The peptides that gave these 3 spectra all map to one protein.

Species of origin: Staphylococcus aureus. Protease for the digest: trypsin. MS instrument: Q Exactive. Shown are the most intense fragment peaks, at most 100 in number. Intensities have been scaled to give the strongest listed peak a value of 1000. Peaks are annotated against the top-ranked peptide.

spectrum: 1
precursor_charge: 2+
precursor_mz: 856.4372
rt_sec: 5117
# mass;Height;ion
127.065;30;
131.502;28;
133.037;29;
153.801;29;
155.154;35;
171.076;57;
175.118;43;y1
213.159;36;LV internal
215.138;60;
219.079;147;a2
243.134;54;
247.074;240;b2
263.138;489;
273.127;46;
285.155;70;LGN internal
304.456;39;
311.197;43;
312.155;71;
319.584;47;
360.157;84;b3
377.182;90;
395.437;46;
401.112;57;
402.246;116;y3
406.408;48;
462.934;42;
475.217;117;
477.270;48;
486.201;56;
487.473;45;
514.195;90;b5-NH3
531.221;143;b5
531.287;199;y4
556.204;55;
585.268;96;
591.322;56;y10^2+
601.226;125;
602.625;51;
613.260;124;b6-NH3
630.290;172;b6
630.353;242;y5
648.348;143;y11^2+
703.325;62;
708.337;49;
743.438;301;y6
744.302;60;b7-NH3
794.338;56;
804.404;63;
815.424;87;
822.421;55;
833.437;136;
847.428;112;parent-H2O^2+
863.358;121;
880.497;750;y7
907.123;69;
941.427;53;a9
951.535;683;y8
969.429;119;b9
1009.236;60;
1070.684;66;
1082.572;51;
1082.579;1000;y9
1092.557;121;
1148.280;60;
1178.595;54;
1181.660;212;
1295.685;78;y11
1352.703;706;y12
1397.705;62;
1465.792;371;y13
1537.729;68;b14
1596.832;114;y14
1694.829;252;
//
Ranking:
1. DMLGNVMAHLVENIR (99%)

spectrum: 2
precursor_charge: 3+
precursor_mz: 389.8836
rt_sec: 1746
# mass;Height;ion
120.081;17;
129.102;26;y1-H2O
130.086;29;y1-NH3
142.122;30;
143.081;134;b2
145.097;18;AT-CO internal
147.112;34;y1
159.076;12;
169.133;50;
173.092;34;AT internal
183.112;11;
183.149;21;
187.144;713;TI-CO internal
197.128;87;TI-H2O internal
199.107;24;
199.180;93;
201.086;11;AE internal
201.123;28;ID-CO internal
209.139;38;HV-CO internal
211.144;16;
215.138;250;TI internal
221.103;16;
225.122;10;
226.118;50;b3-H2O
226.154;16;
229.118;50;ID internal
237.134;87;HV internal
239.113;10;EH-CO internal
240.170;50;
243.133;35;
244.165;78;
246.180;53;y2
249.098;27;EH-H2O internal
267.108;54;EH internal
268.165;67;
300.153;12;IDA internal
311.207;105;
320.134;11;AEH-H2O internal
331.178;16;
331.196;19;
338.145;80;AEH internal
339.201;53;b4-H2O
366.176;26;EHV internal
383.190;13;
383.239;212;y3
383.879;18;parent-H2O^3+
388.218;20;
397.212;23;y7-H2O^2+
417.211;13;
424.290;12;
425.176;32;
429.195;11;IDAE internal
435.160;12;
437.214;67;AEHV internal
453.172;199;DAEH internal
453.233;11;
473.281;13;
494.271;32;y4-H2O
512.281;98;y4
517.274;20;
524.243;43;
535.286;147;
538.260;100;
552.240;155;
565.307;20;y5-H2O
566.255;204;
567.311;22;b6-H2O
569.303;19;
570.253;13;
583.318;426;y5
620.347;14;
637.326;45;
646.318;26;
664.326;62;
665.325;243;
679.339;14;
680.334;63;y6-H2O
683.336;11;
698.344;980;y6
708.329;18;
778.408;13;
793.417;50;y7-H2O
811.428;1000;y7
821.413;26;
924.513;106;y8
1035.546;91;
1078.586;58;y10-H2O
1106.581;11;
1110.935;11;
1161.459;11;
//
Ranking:
1. AATIIDAEHVK (99%)
Apparently also in the isolation window: LEFGSPK [z=2] - b2 243.133, y2 244.165, y3 331.196, y4 388.218, y5 535.286, y6 664.326

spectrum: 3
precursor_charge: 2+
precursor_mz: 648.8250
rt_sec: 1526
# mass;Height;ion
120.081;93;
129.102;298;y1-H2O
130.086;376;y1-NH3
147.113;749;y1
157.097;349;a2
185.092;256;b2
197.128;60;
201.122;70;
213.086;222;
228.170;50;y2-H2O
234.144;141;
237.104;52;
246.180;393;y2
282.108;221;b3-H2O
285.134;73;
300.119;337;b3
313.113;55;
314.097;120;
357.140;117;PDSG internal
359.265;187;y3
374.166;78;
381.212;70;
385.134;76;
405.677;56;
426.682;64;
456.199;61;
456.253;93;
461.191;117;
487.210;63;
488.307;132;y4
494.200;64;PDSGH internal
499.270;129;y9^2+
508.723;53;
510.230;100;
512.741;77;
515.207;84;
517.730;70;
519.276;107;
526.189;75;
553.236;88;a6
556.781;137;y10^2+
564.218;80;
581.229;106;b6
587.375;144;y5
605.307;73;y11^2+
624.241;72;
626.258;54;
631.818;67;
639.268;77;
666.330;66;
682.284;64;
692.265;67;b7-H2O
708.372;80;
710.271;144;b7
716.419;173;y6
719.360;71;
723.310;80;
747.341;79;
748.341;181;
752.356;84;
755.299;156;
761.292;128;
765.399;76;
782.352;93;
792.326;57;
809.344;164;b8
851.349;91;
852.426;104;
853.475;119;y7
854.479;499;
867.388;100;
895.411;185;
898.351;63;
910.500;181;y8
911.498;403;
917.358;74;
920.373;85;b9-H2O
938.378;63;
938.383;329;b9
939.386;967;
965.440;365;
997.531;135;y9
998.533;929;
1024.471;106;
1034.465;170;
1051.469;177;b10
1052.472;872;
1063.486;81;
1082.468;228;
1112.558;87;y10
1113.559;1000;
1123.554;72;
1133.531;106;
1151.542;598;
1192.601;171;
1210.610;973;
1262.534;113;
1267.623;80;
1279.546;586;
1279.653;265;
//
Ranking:
1. SPDSGHEVELVK (99%)

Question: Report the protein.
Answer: Methionine--tRNA ligase (metG, P67578).

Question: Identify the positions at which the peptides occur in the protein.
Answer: SPDSGHEVELVK (155-166), DMLGNVMAHLVENIR (451-465), AATIIDAEHVK (565-575).

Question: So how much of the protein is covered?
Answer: 6% coverage, from 38 of 657 residues.